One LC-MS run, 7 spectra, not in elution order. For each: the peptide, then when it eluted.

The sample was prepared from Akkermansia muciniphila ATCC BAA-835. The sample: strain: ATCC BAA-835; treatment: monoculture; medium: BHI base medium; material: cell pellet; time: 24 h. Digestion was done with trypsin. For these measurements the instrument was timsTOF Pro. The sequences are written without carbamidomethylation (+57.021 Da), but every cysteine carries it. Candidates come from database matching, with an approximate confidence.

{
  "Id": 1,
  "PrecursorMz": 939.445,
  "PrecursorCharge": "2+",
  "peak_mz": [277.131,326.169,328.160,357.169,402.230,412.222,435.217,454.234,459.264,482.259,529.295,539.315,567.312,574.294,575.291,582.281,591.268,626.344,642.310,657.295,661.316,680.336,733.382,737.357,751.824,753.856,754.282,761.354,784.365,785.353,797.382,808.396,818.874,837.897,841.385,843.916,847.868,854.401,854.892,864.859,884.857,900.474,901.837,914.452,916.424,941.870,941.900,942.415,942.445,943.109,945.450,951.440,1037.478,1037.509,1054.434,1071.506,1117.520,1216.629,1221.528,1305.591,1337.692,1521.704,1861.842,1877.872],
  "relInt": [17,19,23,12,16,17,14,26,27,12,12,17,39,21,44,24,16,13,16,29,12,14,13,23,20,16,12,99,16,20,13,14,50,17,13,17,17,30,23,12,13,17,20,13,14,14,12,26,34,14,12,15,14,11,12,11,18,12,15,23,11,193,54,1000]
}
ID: GIADPIGCGQTAYN(+0.98)NVAR [strong, 90%]; GIADPIGCGQTAYNN(+0.98)VAR [very weak, 5%]
The fragments leave the site open.
Assigned peaks for the first candidate:
- 326.169: int(DPI)
- 454.234: b5
- 459.264: y4
- 539.315: a6
- 567.312: b6
- 574.294: y5
- 737.357: y6
- 761.354: y14²⁺
- 784.365: b8
- 808.396: y7
- 818.874: y15²⁺
- 841.385: b9
- 854.401: y16²⁺
- 951.440: b10-H2O
- 1037.509: y9
- 1521.704: y14
- 1877.872: precursor
tR = 14.8 min

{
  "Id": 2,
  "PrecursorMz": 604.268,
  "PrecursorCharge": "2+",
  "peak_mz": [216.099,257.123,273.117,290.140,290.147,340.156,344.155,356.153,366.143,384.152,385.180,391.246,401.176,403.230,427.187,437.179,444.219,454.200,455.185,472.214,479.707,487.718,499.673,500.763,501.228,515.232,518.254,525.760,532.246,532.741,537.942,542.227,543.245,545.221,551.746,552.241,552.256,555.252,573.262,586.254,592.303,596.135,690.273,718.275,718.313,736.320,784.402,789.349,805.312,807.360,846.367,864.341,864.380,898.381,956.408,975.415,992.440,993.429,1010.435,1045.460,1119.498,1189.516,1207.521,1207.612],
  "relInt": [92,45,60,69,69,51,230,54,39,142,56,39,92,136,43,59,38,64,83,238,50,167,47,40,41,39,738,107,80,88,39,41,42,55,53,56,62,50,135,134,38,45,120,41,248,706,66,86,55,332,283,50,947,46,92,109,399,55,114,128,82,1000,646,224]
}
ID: SGAQGAW(+31.99)DIDR [strong, 90%]
Assigned peaks:
- 216.099: b3
- 257.123: int(GAQ)
- 273.117: y2-NH3
- 290.147: y2
- 344.155: b4
- 384.152: b5-NH3
- 401.176: b5
- 403.230: y3
- 444.219: a6
- 454.200: b6-H2O
- 455.185: b6-NH3
- 472.214: b6
- 487.718: y8-H2O²⁺
- 501.228: y4-NH3
- 518.254: y4
- 532.246: y9²⁺
- 551.746: y10-H2O²⁺
- 552.241: y10-NH3²⁺
- 690.273: b7
- 718.313: y5-H2O
- 736.320: y5
- 789.349: y6-H2O
- 805.312: b8
- 807.360: y6
- 846.367: y7-H2O
- 864.380: y7
- 975.415: y8-NH3
- 992.440: y8
- 1045.460: y9-H2O
tR = 9.3 min

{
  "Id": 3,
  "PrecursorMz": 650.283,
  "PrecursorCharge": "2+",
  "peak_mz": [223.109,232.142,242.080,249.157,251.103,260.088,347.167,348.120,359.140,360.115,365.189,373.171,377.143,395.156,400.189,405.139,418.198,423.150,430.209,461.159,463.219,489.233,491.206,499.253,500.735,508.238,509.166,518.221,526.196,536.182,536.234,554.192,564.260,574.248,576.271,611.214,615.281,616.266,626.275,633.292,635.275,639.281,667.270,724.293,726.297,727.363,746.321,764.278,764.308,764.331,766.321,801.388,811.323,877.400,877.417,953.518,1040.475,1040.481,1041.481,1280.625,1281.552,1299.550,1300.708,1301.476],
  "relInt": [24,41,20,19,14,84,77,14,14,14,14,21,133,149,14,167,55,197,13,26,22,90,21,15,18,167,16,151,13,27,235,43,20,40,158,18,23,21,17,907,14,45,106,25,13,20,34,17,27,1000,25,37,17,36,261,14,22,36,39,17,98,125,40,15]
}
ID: GDSYIMGSAAN(+0.98)GR [very strong, 99%]
Assigned peaks:
- 232.142: y2
- 242.080: b3-H2O
- 251.103: int(SY)
- 260.088: b3
- 347.167: y3
- 395.156: a4
- 400.189: y4-H2O
- 405.139: b4-H2O
- 418.198: y4
- 423.150: b4
- 430.209: y9-H2O²⁺
- 489.233: y5
- 508.238: a5
- 518.221: b5-H2O
- 536.234: b5
- 564.260: y11²⁺
- 576.271: y6
- 615.281: y7-H2O
- 616.266: y7-NH3
- 633.292: y7
- 639.281: a6
- 667.270: b6
- 724.293: b7
- 746.321: y8-H2O
- 764.331: y8
- 811.323: b8
- 877.417: y9
- 1040.481: y10
- 1041.481: y10+i
- 1299.550: precursor
tR = 11.8 min

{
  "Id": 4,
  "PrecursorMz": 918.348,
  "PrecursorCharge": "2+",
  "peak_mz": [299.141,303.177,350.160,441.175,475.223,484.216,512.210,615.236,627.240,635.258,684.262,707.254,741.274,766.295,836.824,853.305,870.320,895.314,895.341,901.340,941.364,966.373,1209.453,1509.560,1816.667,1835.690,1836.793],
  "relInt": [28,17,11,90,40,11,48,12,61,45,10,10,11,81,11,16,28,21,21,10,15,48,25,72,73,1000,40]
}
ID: YYNADGGEAEMCGN(+0.98)GAR [strong, 95%]
Assigned peaks:
- 299.141: a2
- 303.177: y3
- 441.175: b3
- 475.223: y5
- 484.216: a4
- 512.210: b4
- 627.240: b5
- 635.258: y6
- 684.262: b6
- 741.274: b7
- 766.295: y7
- 836.824: y16²⁺
- 853.305: b8-NH3
- 870.320: b8
- 895.341: y8
- 941.364: b9
- 966.373: y9
- 1209.453: y12
- 1509.560: y15
- 1835.690: precursor
tR = 10.0 min

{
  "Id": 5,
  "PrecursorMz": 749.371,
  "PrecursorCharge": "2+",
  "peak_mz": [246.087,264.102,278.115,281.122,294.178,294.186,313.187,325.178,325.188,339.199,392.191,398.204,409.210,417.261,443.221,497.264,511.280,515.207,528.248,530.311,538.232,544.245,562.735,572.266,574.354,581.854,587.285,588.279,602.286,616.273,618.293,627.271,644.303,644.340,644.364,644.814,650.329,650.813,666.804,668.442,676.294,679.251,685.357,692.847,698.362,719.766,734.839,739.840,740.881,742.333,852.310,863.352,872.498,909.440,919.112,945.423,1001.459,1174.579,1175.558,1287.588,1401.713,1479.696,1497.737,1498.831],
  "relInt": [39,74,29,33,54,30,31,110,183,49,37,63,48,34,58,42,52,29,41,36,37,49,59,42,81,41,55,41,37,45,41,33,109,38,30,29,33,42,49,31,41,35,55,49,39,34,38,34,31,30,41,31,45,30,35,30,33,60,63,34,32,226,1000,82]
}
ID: PLNPNNYLYDFK [very strong, 99%]
Assigned peaks:
- 294.178: y2
- 325.188: b3
- 409.210: y3
- 572.266: y4
- 587.285: y9²⁺
- 644.303: y10²⁺
- 650.329: b6
- 685.357: y5
- 909.440: b8-NH3
- 945.423: y7-NH3
- 1287.588: y10
- 1497.737: precursor
tR = 19.4 min

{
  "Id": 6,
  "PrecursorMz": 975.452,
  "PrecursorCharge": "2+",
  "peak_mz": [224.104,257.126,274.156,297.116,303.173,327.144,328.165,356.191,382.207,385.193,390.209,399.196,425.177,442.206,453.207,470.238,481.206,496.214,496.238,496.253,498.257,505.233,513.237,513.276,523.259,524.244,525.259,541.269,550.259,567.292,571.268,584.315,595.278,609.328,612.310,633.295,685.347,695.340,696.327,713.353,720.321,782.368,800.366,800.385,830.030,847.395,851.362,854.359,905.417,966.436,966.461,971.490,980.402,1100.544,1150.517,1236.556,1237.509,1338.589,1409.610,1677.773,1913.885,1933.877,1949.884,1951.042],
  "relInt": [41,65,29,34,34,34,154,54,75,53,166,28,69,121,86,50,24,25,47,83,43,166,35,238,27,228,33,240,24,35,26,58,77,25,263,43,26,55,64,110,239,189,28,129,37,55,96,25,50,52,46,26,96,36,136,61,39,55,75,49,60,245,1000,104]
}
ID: AANAGGVATSGLEMSQN(+0.98)SQR [very strong, 99%]
Assigned peaks:
- 257.126: b3
- 303.173: y2
- 328.165: b4
- 390.209: y3
- 425.177: b6-NH3
- 442.206: b6
- 505.233: y4
- 513.276: a7
- 523.259: b7-H2O
- 524.244: b7-NH3
- 541.269: b7
- 584.315: a8
- 595.278: b8-NH3
- 612.310: b8
- 633.295: y5
- 695.340: b9-H2O
- 696.327: b9-NH3
- 713.353: b9
- 720.321: y6
- 782.368: b10-H2O
- 800.385: b10
- 847.395: y17²⁺
- 851.362: y7
- 966.436: precursor-H2O²⁺
- 980.402: y8
- 1150.517: y10
- 1338.589: y12
- 1409.610: y13
- 1949.884: precursor
tR = 12.6 min

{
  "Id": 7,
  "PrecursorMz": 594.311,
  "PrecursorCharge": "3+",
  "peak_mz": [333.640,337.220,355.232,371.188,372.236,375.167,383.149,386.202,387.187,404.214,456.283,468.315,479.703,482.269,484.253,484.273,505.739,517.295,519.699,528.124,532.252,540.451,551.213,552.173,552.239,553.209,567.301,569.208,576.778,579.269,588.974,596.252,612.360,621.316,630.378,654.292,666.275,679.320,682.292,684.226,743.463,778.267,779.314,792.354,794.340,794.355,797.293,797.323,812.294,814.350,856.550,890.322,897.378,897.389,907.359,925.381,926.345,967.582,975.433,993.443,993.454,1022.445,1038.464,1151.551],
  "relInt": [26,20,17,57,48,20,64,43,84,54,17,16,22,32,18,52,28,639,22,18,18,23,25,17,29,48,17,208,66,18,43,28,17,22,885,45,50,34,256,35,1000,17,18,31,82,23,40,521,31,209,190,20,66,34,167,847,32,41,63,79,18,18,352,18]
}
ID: MNHADLDQLLILQEK [very strong, 99%]
Assigned peaks:
- 355.232: int(QLL)
- 372.236: y6²⁺
- 383.149: b3
- 386.202: y3-H2O
- 387.187: y3-NH3
- 404.214: y3
- 468.315: int(QLLI)
- 484.273: int(ILQE)
- 517.295: y4
- 569.208: b5
- 630.378: y5
- 682.292: b6
- 743.463: y6
- 779.314: b7-H2O
- 797.323: b7
- 856.550: y7
- 897.389: a8
- 925.381: b8
- 967.582: y8-NH3
- 1038.464: b9
- 1151.551: b10
tR = 19.9 min